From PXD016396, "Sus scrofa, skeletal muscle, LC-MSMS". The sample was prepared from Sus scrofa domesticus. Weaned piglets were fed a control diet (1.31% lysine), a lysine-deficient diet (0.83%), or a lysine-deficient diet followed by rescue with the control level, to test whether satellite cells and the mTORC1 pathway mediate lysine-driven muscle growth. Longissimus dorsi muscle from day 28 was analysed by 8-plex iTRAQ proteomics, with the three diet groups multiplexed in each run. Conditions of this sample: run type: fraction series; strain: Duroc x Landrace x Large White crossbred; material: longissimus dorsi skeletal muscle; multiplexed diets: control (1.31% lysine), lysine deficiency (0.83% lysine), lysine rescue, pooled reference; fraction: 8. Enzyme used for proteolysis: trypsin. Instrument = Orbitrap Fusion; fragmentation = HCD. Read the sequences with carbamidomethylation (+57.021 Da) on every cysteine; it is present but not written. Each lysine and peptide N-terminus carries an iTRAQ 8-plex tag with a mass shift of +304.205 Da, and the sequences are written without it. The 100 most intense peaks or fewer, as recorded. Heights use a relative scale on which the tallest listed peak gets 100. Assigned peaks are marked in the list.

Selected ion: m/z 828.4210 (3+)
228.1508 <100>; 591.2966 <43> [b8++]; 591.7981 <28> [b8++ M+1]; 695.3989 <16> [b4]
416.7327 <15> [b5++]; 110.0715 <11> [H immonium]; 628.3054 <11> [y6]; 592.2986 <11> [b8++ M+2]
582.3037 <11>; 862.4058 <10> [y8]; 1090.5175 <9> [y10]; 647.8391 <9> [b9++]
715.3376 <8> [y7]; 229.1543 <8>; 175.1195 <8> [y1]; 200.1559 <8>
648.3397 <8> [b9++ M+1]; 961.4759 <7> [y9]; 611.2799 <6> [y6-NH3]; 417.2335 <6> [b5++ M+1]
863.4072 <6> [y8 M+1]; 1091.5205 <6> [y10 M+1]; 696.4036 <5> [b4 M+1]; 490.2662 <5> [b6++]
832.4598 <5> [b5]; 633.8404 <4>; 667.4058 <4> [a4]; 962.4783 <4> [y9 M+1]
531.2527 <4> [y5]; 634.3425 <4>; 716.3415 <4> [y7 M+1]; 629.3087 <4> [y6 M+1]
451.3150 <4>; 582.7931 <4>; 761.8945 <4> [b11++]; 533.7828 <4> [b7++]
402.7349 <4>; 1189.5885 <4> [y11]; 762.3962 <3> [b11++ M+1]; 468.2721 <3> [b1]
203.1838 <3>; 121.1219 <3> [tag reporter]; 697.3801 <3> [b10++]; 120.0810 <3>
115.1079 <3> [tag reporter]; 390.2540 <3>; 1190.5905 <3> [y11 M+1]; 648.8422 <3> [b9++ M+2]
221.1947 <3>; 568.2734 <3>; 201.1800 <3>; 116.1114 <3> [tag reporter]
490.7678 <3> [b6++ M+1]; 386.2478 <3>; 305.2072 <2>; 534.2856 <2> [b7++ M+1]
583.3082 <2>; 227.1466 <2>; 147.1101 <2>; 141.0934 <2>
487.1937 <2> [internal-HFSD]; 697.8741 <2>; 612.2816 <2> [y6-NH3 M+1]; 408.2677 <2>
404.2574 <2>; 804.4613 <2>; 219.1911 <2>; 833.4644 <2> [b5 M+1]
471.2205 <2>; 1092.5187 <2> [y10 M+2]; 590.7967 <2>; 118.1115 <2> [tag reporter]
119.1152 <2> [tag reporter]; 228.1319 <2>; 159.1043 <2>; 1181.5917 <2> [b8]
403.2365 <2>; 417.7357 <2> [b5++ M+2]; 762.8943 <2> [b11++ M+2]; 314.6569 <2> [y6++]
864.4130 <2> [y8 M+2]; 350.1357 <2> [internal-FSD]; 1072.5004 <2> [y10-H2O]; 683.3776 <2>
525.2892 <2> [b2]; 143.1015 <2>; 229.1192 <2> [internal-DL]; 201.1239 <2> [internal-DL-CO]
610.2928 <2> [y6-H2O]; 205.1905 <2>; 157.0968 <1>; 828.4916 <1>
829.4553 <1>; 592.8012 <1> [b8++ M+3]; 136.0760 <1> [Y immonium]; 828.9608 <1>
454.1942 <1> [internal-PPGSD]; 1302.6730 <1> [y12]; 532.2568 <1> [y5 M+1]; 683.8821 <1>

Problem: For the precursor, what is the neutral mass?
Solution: 2482.241 Da, which is the difference m/z − 1.00728 multiplied by 3.

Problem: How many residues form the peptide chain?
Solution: Peptide length = 20 residues.

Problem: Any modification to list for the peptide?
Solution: No, nothing to report.

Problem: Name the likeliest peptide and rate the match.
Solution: YGGLHFSDLVEVFSPPGSDR
Chance of being right: 0.99

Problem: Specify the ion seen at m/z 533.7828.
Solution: Assignment for m/z 533.7828: b7++, i.e. the first 7 residues (YGGLHFS), charge 2+.

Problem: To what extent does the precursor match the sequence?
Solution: Error -1.0 ppm vs. calculated m/z 828.4218.

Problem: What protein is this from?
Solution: Collagen alpha-2(VI) chain (A0A480W6C8), residues 104 to 123 (other genes whose proteins hold it: 11).

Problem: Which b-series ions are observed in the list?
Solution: b1, b2, b4, b5, b6, b7, b8, b9, b10 and b11.